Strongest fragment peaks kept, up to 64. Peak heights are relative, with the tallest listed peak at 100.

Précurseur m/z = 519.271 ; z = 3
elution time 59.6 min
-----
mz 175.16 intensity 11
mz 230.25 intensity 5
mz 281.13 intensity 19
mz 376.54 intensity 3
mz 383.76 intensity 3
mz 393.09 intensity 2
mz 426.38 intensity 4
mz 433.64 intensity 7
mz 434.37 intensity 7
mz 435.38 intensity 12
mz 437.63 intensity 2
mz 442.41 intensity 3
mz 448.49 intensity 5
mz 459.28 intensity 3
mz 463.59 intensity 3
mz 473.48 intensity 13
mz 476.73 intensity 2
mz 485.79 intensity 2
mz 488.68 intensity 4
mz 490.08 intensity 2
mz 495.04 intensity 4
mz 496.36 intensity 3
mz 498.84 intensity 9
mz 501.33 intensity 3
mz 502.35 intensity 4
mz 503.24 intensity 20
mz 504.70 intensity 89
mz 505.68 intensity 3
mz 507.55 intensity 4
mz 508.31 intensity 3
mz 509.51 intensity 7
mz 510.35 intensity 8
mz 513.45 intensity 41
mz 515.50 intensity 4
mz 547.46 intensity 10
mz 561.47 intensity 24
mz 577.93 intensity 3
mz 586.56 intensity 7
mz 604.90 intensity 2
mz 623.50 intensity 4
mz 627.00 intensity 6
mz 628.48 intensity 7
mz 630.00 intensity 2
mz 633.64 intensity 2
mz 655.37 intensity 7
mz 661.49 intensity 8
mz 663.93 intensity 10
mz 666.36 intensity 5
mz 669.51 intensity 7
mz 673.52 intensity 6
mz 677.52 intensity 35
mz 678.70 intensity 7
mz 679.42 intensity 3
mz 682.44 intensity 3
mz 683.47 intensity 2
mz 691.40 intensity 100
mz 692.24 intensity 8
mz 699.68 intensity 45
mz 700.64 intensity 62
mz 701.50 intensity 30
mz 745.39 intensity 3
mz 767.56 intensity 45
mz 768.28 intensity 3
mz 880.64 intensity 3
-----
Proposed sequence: (+229.16)-ATALSVTPEMER plus a sodium ion in place of a proton (+21.982 Da), site not determined
Posterior probability: 0.90
Next best: none found
Protein: Nebulette (Nebl, B7ZCI2) | Position in protein: 726-737 | Taxon: Mus musculus
Identified fragments: b11++ 691.40; parent-H2O+++ 513.45; b9++ 561.47; b3 473.48; y3 435.38; y1 175.16; b4 586.56; y11++ 628.48; b5 673.52; b10++ 627.00; y5-NH3 666.36; y10++ 577.93; y7++ 442.41

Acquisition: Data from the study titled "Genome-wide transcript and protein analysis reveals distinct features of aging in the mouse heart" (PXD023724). Taxon: Mus musculus. Cross-sectional aging study of hearts from genetically diverse Diversity Outbred mice at 6, 12 and 18 months of age, combining transcriptome and TMT proteome data to find age-related changes and genetic loci modulating them. Ten mice of mixed age and sex were labelled per TMT 10-plex batch, and each batch was fractionated. Experimental condition: strain: Diversity Outbred; material: heart; mixed in run: 10 mice of ages 6, 12 and 18 months, both sexes. The protease here was trypsin. Peptides were fragmented with CID and the spectra were recorded on Orbitrap Fusion. MS2 resolution: low (0.5 m/z tolerance).